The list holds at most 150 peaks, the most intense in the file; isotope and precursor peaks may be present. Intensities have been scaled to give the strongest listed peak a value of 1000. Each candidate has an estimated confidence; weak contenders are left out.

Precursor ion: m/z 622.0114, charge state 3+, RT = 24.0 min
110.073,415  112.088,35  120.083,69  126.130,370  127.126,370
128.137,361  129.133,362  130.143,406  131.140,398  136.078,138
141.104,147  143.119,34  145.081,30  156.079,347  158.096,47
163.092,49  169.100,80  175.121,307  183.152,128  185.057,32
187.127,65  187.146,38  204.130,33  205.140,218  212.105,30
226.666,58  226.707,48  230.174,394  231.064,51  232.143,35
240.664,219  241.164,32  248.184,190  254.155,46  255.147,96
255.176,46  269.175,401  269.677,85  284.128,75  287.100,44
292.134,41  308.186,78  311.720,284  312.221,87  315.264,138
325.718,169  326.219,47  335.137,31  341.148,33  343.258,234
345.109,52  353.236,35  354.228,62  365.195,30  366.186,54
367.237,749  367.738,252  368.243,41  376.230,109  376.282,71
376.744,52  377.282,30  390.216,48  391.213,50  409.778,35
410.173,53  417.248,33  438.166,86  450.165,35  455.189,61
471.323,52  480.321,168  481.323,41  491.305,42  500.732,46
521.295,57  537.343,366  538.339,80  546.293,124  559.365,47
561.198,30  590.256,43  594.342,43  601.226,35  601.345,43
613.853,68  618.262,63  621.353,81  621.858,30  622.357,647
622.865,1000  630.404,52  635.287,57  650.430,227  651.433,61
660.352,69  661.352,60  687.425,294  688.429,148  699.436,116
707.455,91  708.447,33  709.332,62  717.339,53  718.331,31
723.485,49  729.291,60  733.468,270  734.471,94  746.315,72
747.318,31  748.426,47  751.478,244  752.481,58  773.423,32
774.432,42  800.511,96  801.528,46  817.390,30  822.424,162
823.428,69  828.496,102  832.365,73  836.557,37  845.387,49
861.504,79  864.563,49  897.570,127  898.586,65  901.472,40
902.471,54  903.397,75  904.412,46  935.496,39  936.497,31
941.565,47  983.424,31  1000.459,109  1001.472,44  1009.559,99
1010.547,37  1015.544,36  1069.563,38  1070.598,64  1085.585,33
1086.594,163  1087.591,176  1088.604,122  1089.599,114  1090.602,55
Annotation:
mz,ion
110.073,imm. H
126.130,reporter
127.126,reporter
128.137,reporter
129.133,reporter
130.143,reporter
131.140,reporter
136.078,imm. Y
141.104,PA-CO internal
156.079,y1
169.100,PA internal
230.174,tag ion
240.664,b2++
241.164,b2++ isotope
255.147,y2
269.175,b3++
269.677,b3++ isotope
284.128,PAD internal
287.100,DGN internal
292.134,YQ internal
315.264,a1
325.718,b4++
326.219,b4++ isotope
335.137,GNY internal
341.148,PADG internal
343.258,b1
365.195,y3-H2O
366.186,y3-NH3
367.237,b5-H2O++
367.738,b5-H2O++ isotope
368.243,b5-H2O++ 2nd isotope
450.165,DGNY internal
455.189,PADGN internal
480.321,b2
481.323,b2 isotope
500.732,y9++
537.343,b3
538.339,b3 isotope
618.262,PADGNY internal
650.430,b4
651.433,b4 isotope
717.339,y6
718.331,y6 isotope
723.485,a5
733.468,b5-H2O
734.471,b5-H2O isotope
751.478,b5
752.481,b5 isotope
832.365,y7
836.557,a6
864.563,b6
903.397,y8
904.412,y8 isotope
983.424,y9-NH3
1000.459,y9
1001.472,y9 isotope
Sequence: (+229.16)-IHGLTIPADGNYQVH
Estimated probability: 99%
PTMs: a TMT 6/10/11-plex tag on the N-terminus | Molecular formula: C81[13C]4H131N22[15N]O24 | Precursor mass error: +15.1 ppm | Cleavages seen: 11 of 14 | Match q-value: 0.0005 | Order not fixed by the main ion series: G10-Q13

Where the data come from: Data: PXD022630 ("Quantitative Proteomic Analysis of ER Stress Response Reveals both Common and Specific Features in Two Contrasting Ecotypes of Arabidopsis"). This sample is of Arabidopsis thaliana origin. Experimental condition: material: whole seedlings. The protease here was trypsin. Data were collected with HCD fragmentation on Q Exactive.